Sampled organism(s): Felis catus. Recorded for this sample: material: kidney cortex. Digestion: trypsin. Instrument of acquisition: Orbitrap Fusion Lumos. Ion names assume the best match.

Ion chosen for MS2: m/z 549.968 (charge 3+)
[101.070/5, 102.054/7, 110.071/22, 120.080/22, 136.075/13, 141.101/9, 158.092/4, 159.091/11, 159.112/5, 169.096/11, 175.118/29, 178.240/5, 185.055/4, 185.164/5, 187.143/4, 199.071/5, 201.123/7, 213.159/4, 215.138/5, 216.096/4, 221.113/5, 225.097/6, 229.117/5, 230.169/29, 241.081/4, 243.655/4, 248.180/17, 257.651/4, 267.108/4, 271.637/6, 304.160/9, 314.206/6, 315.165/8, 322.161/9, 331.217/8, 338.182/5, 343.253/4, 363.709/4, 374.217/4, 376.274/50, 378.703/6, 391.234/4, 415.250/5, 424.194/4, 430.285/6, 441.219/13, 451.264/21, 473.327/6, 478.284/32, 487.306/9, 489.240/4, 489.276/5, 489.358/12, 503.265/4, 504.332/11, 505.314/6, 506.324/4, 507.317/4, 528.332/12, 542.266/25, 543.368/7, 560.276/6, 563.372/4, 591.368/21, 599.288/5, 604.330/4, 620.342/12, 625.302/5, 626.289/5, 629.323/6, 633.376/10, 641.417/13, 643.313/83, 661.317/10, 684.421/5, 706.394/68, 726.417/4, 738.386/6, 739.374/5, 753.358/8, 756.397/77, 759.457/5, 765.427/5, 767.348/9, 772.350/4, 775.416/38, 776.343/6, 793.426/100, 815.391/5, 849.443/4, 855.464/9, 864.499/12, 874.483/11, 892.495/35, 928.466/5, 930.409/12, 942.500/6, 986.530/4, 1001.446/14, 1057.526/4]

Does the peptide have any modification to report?
Yes. The peptide carries the following: a TMT 6/10/11-plex tag on the N-terminus.

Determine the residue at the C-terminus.
R, arginine.

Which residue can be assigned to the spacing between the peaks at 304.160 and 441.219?
The match is histidine (H): gap 137.059, residue mass 137.059.

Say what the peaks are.
175.12 is y(1)+ +R | 304.16 is y(2)+ +E | 441.22 is y(3)+ +H | 221.11 is y(3)++ | 542.27 is y(4)+ +T | 271.64 is y(4)++ | 643.31 is y(5)+ +T | 322.16 is y(5)++ | 756.40 is y(6)+ +L | 378.70 is y(6)++ | 855.46 is y(7)+ +V | 942.50 is y(8)+ +S | 1057.53 is y(9)+ +D | 331.22 is b(1)+ +(tmt)-T | 478.28 is b(2)+ +F | 591.37 is b(3)+ +L | 706.39 is b(4)+ +D | 793.43 is b(5)+ +S | 892.50 is b(6)+ +V | 158.09 is y(1)-NH3+ | 424.19 is y(3)-NH3+ | 625.30 is y(5)-H2O+ | 626.29 is y(5)-NH3+ | 738.39 is y(6)-H2O+ | 739.37 is y(6)-NH3+ | 775.42 is b(5)-H2O+ | 874.48 is b(6)-H2O+ | 563.37 is a(3)+ | 765.43 is a(5)+ | 864.50 is a(6)+ | 185.16 is int(VL-CO) | 187.14 is int(LT-CO) | 201.12 is int(LD-CO) | 213.16 is int(VL) | 215.14 is int(LT) | 229.12 is int(LD) | 267.11 is int(HE) | 314.21 is int(VLT) | 415.25 is int(VLTT) | 102.05 is immonium E | 110.07 is immonium H | 120.08 is immonium F | 230.17 is intact tag

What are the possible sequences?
{"(tmt)-TFLDSVLTTHER": 0.99}

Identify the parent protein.
Mitochondrial ribosomal protein L48 (A0ABI8A5X3), residues 172 to 183; it is shared, with other genes numbering 7.

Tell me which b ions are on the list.
b1, b2, b3, b4, b5 and b6.

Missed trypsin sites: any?
None were missed.